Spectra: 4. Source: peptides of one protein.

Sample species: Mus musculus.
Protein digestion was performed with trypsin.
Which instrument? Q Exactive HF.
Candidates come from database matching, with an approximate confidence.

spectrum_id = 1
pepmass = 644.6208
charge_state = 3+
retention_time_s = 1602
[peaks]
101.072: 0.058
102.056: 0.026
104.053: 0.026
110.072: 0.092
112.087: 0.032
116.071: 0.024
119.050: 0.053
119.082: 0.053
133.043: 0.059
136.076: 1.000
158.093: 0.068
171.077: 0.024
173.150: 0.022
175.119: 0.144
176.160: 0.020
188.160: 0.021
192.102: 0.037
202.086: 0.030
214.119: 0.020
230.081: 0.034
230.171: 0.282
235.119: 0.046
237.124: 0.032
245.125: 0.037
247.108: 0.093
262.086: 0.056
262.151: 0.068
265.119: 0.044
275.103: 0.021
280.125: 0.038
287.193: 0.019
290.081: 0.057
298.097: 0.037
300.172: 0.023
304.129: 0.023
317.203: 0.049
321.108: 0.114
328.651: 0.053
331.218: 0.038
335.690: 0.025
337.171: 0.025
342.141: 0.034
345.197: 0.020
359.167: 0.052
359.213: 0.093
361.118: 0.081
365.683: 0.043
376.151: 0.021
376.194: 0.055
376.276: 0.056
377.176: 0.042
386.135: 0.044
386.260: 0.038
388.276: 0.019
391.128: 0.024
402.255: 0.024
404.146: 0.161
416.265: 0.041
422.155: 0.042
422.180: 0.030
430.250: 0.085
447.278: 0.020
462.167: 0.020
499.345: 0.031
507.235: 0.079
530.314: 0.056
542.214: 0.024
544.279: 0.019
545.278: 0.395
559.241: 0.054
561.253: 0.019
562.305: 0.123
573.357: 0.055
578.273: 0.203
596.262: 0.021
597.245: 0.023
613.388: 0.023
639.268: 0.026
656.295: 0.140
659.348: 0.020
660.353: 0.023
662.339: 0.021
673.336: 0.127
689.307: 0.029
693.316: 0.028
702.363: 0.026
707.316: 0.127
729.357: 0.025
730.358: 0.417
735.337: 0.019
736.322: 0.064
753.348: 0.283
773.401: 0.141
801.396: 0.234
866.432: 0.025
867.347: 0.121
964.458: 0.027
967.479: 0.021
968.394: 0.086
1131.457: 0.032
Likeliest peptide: (tmt)-EADQGAYTC(cam)EAMNSR, confident, 99%
Ion assignments: 136.076 = imm(Y) | 730.358 = b5 | 545.278 = b3 | 230.171 = whole tag | 801.396 = b6 | 578.273 = y5 | 175.119 = y1 | 773.401 = a6 | 707.316 = y6 | 673.336 = b4 | 867.347 = y7 | 247.108 = internal YT-H2O | 359.213 = b1 | 968.394 = y8 | 430.250 = b2 | 361.118 = internal C(cam)EA | 507.235 = y4 | 262.151 = y2 | 158.093 = y1-NH3 | 133.043 = imm(C(cam)) | 101.072 = imm(Q) | 290.081 = internal C(cam)E | 262.086 = internal TC(cam) | 376.194 = y3 | 359.167 = y3-NH3 | 265.119 = internal YT | 331.218 = a1 | 245.125 = y2-NH3 | 237.124 = internal YT-CO | 1131.457 = y9 | 112.087 = imm(R-NH3) | 689.307 = y6-H2O | 964.458 = b7 | 102.056 = imm(E) | 702.363 = a5 | 104.053 = imm(M) | 391.128 = internal TC(cam)E | 402.255 = a2 | 462.167 = internal TC(cam)EA

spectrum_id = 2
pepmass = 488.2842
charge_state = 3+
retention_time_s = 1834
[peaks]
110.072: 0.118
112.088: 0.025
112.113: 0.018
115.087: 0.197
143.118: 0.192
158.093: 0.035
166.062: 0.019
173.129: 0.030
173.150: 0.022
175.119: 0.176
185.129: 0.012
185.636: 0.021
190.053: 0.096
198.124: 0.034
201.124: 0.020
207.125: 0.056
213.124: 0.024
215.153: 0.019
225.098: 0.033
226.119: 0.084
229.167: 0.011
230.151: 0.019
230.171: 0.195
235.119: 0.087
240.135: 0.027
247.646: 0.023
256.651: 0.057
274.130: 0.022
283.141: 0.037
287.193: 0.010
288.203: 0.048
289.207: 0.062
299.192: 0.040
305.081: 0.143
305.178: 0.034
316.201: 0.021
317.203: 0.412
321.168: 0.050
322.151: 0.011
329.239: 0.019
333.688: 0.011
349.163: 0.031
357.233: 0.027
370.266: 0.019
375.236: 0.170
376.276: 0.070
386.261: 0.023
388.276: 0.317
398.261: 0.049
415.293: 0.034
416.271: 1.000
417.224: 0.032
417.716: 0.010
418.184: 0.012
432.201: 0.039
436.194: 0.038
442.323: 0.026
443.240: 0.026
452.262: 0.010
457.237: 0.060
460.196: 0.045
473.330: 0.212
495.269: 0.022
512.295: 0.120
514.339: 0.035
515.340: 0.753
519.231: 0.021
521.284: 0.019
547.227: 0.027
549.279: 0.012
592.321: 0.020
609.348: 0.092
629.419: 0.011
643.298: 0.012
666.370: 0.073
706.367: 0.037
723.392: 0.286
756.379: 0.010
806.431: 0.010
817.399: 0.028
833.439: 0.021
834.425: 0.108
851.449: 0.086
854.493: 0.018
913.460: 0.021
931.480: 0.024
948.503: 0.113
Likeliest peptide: (tmt)-SVVPQGGPHSLR, confident, 99%
Ion assignments: 416.271 = b2 | 515.340 = b3 | 317.203 = b1 | 388.276 = a2 | 723.392 = y7 | 230.171 = whole tag | 175.119 = y1 | 375.236 = y3 | 512.295 = y4 | 110.072 = imm(H) | 948.503 = y9 | 834.425 = y8-NH3 | 609.348 = y5 | 235.119 = internal PH | 851.449 = y8 | 226.119 = internal PQ | 666.370 = y6 | 289.207 = a1 | 256.651 = y4++ | 207.125 = internal PH-CO | 398.261 = b2-H2O | 288.203 = y2 | 706.367 = y7-NH3 | 283.141 = internal PQG | 158.093 = y1-NH3 | 305.178 = y5++ | 198.124 = internal PQ-CO | 225.098 = internal HS | 417.224 = y8-H2O++ | 349.163 = internal GGPH | 173.129 = internal SL-CO | 112.088 = imm(R-NH3) | 931.480 = y9-NH3 | 247.646 = y4-H2O++ | 495.269 = y4-NH3 | 833.439 = y8-H2O | 201.124 = internal SL | 592.321 = y5-NH3 | 854.493 = b7 | 333.688 = y6++ | 322.151 = internal PHS | 417.716 = y8-NH3++

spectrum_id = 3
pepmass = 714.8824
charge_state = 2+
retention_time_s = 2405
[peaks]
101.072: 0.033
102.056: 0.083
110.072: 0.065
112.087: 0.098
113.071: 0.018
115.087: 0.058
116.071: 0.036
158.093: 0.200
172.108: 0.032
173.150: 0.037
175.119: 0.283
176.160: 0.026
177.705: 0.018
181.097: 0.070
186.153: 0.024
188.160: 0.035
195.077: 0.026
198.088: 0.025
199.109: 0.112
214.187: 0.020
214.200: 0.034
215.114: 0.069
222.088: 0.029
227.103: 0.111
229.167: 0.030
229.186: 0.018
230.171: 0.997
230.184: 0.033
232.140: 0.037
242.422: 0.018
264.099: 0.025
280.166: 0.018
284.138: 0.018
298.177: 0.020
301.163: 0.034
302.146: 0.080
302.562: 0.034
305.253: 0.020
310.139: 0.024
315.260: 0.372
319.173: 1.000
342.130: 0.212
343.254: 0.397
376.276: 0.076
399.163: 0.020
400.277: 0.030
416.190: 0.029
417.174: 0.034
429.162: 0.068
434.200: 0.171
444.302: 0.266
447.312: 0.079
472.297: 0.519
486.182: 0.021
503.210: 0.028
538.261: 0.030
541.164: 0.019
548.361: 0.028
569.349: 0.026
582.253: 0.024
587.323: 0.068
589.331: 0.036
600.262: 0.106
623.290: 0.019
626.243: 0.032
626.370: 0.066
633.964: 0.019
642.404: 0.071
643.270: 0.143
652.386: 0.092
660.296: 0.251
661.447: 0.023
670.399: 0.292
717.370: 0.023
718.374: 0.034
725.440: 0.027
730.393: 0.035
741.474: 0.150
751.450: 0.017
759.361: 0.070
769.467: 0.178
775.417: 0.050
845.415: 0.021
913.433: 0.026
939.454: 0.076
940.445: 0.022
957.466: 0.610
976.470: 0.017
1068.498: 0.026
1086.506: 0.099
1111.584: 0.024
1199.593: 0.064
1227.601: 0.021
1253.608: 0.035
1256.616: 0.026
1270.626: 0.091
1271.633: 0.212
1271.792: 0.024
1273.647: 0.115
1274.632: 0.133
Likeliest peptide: (tmt)-LEPTVPEDSGR, confident, 99%
Ion assignments: 319.173 = y3 | 230.171 = whole tag | 957.466 = y9 | 472.297 = b2 | 343.254 = b1 | 315.260 = a1 | 670.399 = b4 | 175.119 = y1 | 444.302 = a2 | 660.296 = y6 | 342.130 = internal PED | 158.093 = y1-NH3 | 769.467 = b5 | 434.200 = y4 | 741.474 = a5 | 643.270 = y6-NH3 | 199.109 = internal PT | 227.103 = internal EP | 1086.506 = y10 | 112.087 = imm(R-NH3) | 652.386 = b4-H2O | 102.056 = imm(E) | 302.146 = y3-NH3 | 939.454 = y9-H2O | 642.404 = a4 | 181.097 = internal PT-H2O | 759.361 = y7 | 215.114 = y2-NH3 | 429.162 = internal PEDS | 232.140 = y2 | 417.174 = y4-NH3 | 301.163 = y3-H2O | 416.190 = y4-H2O | 569.349 = b3 | 1068.498 = y10-H2O | 940.445 = y9-NH3 | 486.182 = internal PEDSG | 298.177 = internal PTV | 280.166 = internal PTV-H2O | 751.450 = b5-H2O

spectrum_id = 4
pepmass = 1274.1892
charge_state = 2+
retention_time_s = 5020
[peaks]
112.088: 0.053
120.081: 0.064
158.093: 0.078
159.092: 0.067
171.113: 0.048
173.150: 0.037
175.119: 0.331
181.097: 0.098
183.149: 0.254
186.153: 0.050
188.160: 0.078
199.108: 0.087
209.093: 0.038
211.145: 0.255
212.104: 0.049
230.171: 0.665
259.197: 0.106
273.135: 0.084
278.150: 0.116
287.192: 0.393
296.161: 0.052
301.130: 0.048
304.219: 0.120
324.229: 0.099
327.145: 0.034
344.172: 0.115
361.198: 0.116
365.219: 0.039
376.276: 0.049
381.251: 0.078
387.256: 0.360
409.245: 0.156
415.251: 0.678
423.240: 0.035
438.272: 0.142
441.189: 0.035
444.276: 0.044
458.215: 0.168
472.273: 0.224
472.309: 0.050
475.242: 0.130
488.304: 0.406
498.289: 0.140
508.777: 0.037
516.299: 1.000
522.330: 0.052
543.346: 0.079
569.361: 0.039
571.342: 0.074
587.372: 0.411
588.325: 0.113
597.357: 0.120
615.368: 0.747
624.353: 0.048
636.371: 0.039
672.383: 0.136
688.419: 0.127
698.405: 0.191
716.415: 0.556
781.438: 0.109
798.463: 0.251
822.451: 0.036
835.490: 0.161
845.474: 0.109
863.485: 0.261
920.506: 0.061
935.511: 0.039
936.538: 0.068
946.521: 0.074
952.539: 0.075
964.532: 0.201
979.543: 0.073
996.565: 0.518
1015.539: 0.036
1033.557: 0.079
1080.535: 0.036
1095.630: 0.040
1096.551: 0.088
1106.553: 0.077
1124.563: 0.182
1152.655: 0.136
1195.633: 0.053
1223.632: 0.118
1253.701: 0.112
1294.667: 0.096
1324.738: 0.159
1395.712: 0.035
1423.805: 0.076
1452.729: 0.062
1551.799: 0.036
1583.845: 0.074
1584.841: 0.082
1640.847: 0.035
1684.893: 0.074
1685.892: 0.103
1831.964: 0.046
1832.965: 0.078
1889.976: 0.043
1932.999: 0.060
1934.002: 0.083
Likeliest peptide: (tmt)-GQTVTFTC(cam)VATGVPTPIINWR, confident, 99%
Ion assignments: 516.299 = b3 | 615.368 = b4 | 415.251 = b2 | 230.171 = whole tag | 716.415 = b5 | 996.565 = y8 | 587.372 = a4 | 488.304 = a3 | 287.192 = b1 | 387.256 = a2 | 175.119 = y1 | 863.485 = b6 | 211.145 = internal PI | 183.149 = internal PI-CO | 798.463 = y6 | 964.532 = b7 | 698.405 = b5-H2O | 1124.563 = b8 | 458.215 = y3-NH3 | 835.490 = a6 | 1324.738 = y12 | 409.245 = internal PTPI | 438.272 = internal PIIN | 498.289 = b3-H2O | 1152.655 = y10 | 475.242 = y3 | 688.419 = a5 | 597.357 = b4-H2O | 1223.632 = b9 | 278.150 = internal PTP-H2O | 361.198 = y2 | 344.172 = y2-NH3 | 588.325 = y4 | 1253.701 = y11 | 781.438 = y6-NH3 | 845.474 = b6-H2O | 259.197 = a1 | 1685.892 = y15 isotope | 324.229 = internal PII | 181.097 = internal PT-H2O | 1294.667 = b10 | 199.108 = internal PT | 273.135 = internal NW-CO | 1934.002 = y17 isotope | 1584.841 = y14 isotope | 1832.965 = y16 isotope | 158.093 = y1-NH3 | 1106.553 = b8-H2O | 1423.805 = y13 | 1684.893 = y15 | 946.521 = b7-H2O | 1583.845 = y14 | 979.543 = y8-NH3 | 936.538 = a7 | 159.092 = imm(W) | 120.081 = imm(F) | 1452.729 = b12 | 1932.999 = y17 | 1195.633 = a9 | 112.088 = imm(R-NH3) | 296.161 = internal PTP | 522.330 = internal PTPII | 624.353 = internal PIINW | 171.113 = internal VA | 301.130 = internal NW | 1831.964 = y16 | 1095.630 = y9 | 636.371 = internal PTPIIN | 1551.799 = b13 | 1395.712 = b11

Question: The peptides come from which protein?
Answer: Basement membrane-specific heparan sulfate proteoglycan core protein (Hspg2, Q05793).